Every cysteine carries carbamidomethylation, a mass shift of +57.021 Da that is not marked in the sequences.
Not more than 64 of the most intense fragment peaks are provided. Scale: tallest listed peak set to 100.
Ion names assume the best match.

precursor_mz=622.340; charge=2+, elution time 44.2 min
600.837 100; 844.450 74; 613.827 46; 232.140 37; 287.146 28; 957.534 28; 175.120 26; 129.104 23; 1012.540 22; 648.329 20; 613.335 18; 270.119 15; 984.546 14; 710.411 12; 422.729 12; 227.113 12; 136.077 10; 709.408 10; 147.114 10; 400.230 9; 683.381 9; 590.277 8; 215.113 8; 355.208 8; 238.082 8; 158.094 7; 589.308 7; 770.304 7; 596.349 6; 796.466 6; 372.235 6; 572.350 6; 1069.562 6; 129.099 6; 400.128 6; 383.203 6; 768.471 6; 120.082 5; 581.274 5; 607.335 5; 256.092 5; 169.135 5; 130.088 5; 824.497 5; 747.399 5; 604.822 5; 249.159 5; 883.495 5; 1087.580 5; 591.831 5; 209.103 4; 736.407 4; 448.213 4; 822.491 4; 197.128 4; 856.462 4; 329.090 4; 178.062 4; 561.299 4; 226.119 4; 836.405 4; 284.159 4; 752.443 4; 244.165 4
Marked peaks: y1-NH3 158.094, int(PV-CO) 169.135, y1 175.120, int(PV) 197.128, y2-NH3 215.113, y2 232.140, b2-NH3 270.119, int(PVS) 284.159, b2 287.146, a3 372.235, b3-NH3 383.203, b3 400.230, y8++ 422.729, y4 448.213, y5 561.299, b5 596.349, precursor-H2O++ 613.335, precursor-NH3++ 613.827, y6 648.329, b6 683.381, y7 747.399, a7 768.471, b7 796.466, y8 844.450, b8 883.495, y9 957.534, a9 984.546, b9 1012.540, b10 1069.562
Ranking:
1. (carb)-SRLPVSLSEGR - firm
Share of listed intensity explained: 58%
From protein: IgGFc-binding protein (FCGBP, Q9Y6R7)
Taxon: Homo sapiens
Measured neutral mass: 1242.665 Da
Order not shown by the fragments: S1-R2

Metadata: The sample derives from Homo sapiens. The peptides come from proteins digested with trypsin. Fragmented by HCD.